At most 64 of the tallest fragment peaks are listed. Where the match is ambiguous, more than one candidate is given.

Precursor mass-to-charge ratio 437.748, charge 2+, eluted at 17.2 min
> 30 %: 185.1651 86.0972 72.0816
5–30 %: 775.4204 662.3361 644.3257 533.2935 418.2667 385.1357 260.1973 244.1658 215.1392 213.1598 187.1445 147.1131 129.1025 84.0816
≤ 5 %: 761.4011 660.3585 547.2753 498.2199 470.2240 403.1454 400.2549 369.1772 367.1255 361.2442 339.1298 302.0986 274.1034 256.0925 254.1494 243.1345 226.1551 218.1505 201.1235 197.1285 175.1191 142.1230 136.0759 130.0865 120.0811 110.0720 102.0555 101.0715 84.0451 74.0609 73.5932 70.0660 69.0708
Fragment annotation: 72.0816 imm. V; 74.0609 imm. T; 84.0451 imm. E-H2O; 84.0816 imm. K-NH3; 86.0972 imm. L/I; 102.0555 imm. E; 129.1025 y1-H2O; 130.0865 y1-NH3; 147.1131 y1; 185.1651 a2; 187.1445 int TI-CO; 197.1285 int TI-H2O; 201.1235 y4-NH3++; 213.1598 b2; 215.1392 int TI; 243.1345 int LE; 256.0925 int DGT-H2O; 260.1973 y2; 274.1034 int DGT; 302.0986 int EDG; 361.2442 y3; 400.2549 y4-H2O; 403.1454 int EDGT; 418.2667 y4; 533.2935 y5; 644.3257 y6-H2O; 662.3361 y6; 775.4204 y7
First choice: VLEDGTIK
How sure: almost certain, 99%
Modified residues: none | Formula: C38H67N9O14 | Calculated monoisotopic mass: 873.4807 Da | Intensity explained: 87% | Bonds covered: 7 of 7 | Precursor neutral mass: 873.481 Da

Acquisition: The runs appear to be proteomic (1 µg total) injections of what may be sand samples, possibly extracted with acetic acid. They fall into two groups (e1 and e2) with three runs each. Apparently 1 µg total protein injected on a Q Exactive with a 12 cm column at room temperature; acetic acid may have been used in extraction. The proteins were cleaved with trypsin. For these spectra the fragmentation method was HCD.